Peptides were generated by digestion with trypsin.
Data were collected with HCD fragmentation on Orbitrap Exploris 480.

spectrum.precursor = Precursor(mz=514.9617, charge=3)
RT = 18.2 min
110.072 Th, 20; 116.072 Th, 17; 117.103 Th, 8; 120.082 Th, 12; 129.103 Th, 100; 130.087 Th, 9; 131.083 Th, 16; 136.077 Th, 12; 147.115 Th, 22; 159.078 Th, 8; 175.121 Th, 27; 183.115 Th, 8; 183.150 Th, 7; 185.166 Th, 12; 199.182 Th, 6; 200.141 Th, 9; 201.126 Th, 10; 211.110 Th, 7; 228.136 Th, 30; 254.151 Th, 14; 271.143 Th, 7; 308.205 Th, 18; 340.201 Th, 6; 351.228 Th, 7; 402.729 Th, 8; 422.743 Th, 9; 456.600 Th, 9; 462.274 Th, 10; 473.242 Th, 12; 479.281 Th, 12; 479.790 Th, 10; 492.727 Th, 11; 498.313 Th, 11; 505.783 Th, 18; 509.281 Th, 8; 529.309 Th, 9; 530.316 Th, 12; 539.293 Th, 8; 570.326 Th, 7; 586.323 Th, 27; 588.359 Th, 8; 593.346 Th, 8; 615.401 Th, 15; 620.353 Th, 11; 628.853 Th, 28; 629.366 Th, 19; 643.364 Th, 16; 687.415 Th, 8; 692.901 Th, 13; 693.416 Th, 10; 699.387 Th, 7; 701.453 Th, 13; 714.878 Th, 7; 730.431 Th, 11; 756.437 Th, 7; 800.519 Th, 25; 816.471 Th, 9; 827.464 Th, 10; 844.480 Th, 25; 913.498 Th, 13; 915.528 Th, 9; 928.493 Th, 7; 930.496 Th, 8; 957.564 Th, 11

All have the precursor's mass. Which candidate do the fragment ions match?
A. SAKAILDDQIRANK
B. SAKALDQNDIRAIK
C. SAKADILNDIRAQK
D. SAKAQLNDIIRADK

Option C. Matched b and y ion counts: 7 for A, 7 for B, 13 for C and 5 for D.

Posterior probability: 99%
Assignments:
129.103	y1-H2O+
130.087	y1-NH3+
131.083	a2+
147.115	y1+
159.078	b2+
308.205	y5++
340.201	b4-H2O+
422.743	y7++
462.274	y12+++
473.242	b5+
479.281	y8++
509.281	prec-NH3+++
586.323	b6+
593.346	y10++
615.401	y5+
620.353	y11-NH3++
628.853	y11++
692.901	y12++
730.431	y6+
844.480	y7+
928.493	b9+
957.564	y8+